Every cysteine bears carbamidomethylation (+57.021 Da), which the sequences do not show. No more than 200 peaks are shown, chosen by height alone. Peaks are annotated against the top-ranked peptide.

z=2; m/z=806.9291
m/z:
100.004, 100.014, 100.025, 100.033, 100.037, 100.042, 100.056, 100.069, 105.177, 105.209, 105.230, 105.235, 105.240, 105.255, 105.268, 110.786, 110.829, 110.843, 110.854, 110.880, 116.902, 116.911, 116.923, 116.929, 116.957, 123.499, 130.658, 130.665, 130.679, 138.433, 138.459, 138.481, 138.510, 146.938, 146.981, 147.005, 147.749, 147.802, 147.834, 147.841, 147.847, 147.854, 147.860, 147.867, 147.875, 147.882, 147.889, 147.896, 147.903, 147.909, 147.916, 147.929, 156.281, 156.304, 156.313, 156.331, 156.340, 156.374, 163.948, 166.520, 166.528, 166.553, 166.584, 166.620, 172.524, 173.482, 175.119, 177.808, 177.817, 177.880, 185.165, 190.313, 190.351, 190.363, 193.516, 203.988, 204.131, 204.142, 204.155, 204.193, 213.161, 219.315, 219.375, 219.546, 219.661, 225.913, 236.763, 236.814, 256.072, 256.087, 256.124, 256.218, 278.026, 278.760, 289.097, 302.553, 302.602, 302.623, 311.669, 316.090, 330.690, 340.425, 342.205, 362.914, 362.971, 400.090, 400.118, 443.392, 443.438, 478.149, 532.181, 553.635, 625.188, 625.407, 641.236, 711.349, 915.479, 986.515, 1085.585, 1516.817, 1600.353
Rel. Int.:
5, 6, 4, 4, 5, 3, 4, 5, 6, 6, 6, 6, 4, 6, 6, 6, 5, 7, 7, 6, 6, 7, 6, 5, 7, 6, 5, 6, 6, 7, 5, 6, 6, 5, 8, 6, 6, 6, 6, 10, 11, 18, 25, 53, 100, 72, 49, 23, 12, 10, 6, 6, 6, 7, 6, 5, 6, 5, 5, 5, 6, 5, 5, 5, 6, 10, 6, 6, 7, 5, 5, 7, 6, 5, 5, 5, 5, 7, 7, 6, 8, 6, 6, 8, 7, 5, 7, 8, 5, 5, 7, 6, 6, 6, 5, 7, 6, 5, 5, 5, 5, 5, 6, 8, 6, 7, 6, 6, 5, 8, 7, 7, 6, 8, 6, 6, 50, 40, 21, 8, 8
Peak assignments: 175.119: y1 | 915.479: y9 | 986.515: y10 | 1085.585: y11 | 213.161: b2 | 342.205: b3 | 185.165: a2
Possible sequences:
* VIEWVAPAVAEAAMR (90%)
Chemical formula: C73H117N19O20S; Mass error: -0.4 ppm; Cleavages seen: 6 of 14; Protein match: NADP-dependent malic enzyme-related protein (DVU_0414, Q72F04); Species: Nitratidesulfovibrio vulgaris; Order not shown by the fragments: V1-I2, P7-M14

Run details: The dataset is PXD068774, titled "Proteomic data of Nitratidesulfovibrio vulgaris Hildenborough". The sample was obtained from Nitratidesulfovibrio vulgaris str. Hildenborough. Digestion enzyme: trypsin. Run on Orbitrap Fusion, fragmented with HCD.